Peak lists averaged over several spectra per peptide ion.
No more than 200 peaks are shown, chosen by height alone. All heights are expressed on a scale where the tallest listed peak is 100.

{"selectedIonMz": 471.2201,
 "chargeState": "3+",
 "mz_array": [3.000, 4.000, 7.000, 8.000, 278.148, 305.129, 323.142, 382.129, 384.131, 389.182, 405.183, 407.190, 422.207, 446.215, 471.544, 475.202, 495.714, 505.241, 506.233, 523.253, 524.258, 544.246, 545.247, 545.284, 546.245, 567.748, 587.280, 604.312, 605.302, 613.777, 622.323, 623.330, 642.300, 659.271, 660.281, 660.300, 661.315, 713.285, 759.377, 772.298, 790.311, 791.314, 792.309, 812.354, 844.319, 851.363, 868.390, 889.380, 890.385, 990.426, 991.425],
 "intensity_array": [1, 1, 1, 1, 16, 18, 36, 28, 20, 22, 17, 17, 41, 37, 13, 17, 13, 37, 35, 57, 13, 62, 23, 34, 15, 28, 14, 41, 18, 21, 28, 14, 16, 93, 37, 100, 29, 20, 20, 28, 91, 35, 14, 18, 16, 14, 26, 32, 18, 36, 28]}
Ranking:
1) ANHVTVMDHEMK | very strong
Chemical formula: C58H94N18O19S2
Theoretical neutral mass: 1410.6384 Da
Share of listed intensity explained: 76%
Order not fixed by the main ion series: A1-N2, M11-K12
Fragment annotation:
ion	m/z
y2	278.148
y3	407.190
y4	544.246
y5	659.271
y6	790.311
y7	889.380
y8	990.426
y8++	495.714
y10++	613.777
b3	323.142
b4	422.207
b5	523.253
b6	622.323
b8	868.390
b10++	567.748
y3-H2O	389.182
y6-H2O	772.298
b3-H2O	305.129
b4-NH3	405.183
b5-H2O	505.241
b5-NH3	506.233
b6-H2O	604.312
b6-NH3	605.302
b8-NH3	851.363
DHE internal	382.129
MDH internal	384.131
b5 isotope	524.258
y4 isotope	545.247
y4 2nd isotope	546.245
b6 isotope	623.330
y5 isotope	660.281
y6 isotope	791.314
y6 2nd isotope	792.309
y7 isotope	890.385
y8 isotope	991.425

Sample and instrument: The specimen is from Zea mays. The data were collected using CID fragmentation.